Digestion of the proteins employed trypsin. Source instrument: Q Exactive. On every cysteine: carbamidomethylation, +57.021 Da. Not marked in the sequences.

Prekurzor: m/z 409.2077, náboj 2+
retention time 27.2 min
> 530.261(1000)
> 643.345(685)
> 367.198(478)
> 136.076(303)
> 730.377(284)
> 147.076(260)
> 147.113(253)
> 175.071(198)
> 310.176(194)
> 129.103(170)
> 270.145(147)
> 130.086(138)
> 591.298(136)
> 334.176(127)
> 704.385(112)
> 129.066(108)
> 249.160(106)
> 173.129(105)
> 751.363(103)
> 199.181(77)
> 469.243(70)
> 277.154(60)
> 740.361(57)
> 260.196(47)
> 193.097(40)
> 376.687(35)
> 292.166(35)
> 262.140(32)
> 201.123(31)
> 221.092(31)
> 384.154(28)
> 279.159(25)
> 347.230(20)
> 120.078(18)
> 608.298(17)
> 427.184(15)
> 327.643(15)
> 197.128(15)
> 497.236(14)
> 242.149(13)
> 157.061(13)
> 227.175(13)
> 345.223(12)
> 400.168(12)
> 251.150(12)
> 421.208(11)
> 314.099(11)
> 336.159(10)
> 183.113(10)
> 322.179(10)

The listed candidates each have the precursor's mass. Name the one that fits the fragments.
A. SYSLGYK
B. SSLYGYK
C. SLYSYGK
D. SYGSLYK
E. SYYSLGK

Candidate B. Number of matched b and y ions: 4 for A, 8 for B, 4 for C, 3 for D and 2 for E.

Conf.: 99%
Peak assignments: 530.261 y4; 643.345 y5; 367.198 y3; 136.076 imm(Y); 730.377 y6; 147.076 a2; 147.113 y1; 175.071 b2; 310.176 y2; 129.103 y1-H2O; 270.145 b3-H2O; 130.086 y1-NH3; 334.176 internal LYG; 249.160 internal LY-CO; 173.129 internal SL-CO; 277.154 internal LY; 193.097 internal YG-CO; 292.166 y2-H2O; 201.123 internal SL; 221.092 internal YG; 384.154 internal YGY; 497.236 internal LYGY; 157.061 b2-H2O; 421.208 internal SLYG; 183.113 internal SL-H2O; 322.179 y5++